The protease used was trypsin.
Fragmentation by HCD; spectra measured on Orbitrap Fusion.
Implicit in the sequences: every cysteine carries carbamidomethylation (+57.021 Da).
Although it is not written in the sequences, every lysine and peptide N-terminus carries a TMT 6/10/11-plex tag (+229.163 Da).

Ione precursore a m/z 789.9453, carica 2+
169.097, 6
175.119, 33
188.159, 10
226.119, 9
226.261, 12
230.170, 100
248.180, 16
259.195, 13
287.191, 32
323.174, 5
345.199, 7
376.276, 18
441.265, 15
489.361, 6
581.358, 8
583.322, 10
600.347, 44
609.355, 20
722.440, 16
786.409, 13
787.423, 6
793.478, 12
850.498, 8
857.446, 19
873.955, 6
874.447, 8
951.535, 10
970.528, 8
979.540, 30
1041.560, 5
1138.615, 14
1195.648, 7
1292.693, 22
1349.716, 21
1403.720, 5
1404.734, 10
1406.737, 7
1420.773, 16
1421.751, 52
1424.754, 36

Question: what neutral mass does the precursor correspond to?
Taking the proton mass 1.00728 off the m/z and then multiplying by 2 gives 1577.876 Da.

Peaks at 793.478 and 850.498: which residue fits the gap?
The separation is 57.020, consistent with glycine (G) at residue mass 57.021.

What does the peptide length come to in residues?
It has 15 residues.

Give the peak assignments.
mz,ion
169.097,internal PA
175.119,y1
226.119,internal GPA
230.170,tag ion
259.195,a1
287.191,b1
323.174,internal PGPA
441.265,b3
581.358,a5
583.322,y6-NH3
600.347,y6
609.355,b5
722.440,b6
786.409,y8
793.478,b7
850.498,b8
857.446,y9
970.528,y10
979.540,b9
1041.560,y11
1138.615,y12
1195.648,y13
1292.693,y14

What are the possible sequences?
GPGPALAGEPAGSLR
Confidence in the match: 0.99

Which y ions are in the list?
y1, y6, y8, y9, y10, y11, y12, y13 and y14.

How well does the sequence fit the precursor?
The expected m/z is 789.9437, making the error +2.0 ppm.

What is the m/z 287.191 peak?
Ion b1 is the peak at m/z 287.191: the first residue (G), charge 1+.

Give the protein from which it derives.
Phospholipid transfer protein C2CD2L (C2CD2L, O14523), residues 47 to 61.